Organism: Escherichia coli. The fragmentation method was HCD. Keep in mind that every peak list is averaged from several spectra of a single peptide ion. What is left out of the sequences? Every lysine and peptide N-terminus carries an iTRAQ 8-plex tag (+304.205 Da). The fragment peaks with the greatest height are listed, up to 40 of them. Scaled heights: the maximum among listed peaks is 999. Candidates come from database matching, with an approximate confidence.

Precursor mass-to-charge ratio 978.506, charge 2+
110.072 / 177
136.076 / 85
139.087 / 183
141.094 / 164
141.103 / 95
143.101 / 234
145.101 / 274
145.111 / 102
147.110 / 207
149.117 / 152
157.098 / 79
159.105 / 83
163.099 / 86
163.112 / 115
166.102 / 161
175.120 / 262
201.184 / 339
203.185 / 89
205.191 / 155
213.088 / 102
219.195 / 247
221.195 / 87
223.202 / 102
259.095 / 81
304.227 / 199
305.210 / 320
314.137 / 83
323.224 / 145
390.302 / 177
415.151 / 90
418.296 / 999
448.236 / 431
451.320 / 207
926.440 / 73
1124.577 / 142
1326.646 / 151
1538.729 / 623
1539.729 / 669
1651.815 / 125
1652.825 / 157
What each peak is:
Y immonium: 136.08
y1: 175.12
cleaved tag: 305.21
a1: 390.30
int PDSD: 415.15
b1: 418.30
y4: 448.24
y8: 926.44
y10: 1124.58
y12: 1326.65
y14: 1538.73
y14 iso1: 1539.73
Possible sequences:
  LPDSDVVSIYDAAMR [0.90]
Modifications: only the fixed ones | Formula: C78[13C]7H138N21[15N]O28S | Theoretical neutral mass: 1954.9977 Da | Matched intensity: 49% | From protein: Aconitate hydratase A (acnA, P25516) | Taxon: Escherichia coli | Residues whose order the peaks leave open: P2-D3, S4-D5, S8-D11, A12-M14